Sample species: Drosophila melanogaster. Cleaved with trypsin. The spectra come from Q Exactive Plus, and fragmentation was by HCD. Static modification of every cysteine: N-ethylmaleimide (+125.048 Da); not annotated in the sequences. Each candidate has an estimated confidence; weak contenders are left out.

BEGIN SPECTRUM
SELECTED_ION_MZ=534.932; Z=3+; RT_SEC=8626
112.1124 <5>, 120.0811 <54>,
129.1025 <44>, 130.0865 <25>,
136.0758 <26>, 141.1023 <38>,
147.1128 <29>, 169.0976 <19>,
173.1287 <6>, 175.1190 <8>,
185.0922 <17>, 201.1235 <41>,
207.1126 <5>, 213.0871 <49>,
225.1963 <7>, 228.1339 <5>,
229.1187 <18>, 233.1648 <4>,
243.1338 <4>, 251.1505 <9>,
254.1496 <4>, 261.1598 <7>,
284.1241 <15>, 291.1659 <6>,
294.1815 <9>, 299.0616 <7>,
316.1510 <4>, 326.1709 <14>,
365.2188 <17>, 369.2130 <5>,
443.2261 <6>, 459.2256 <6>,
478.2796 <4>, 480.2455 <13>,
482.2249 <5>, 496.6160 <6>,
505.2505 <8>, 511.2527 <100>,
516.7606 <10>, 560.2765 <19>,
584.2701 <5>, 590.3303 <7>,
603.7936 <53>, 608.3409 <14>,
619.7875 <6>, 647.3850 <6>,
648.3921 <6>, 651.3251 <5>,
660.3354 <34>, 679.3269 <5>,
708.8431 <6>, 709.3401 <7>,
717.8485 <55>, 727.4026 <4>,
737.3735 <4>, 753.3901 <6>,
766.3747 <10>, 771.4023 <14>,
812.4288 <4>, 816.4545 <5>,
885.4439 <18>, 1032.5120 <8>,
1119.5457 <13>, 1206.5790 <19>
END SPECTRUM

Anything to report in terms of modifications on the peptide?
Negative.

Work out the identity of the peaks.
147.1128,y1
294.1815,y2
365.2188,y3
480.2455,y4
608.3409,y5
771.4023,y6
885.4439,y7
443.2261,y7(2+)
1032.5120,y8
516.7606,y8(2+)
1119.5457,y9
560.2765,y9(2+)
1206.5790,y10
603.7936,y10(2+)
660.3354,y11(2+)
717.8485,y12(2+)
766.3747,y13(2+)
511.2527,y13(3+)
169.0976,b2
284.1241,b3
619.7875,b11(2+)
129.1025,y1-18
130.0865,y1-17
590.3303,y5-18
753.3901,y6-18
651.3251,y11-18(2+)
708.8431,y12-18(2+)
709.3401,y12-17(2+)
141.1023,a2
173.1287,LS-28 internal
185.0922,PD-28 internal
201.1235,LS internal
213.0871,PD internal
229.1187,DL internal
316.1510,DLS internal
326.1709,PDL internal
120.0811,Imm-F
136.0758,Imm-Y

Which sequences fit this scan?
APDLSSFNYKDAFK - 99%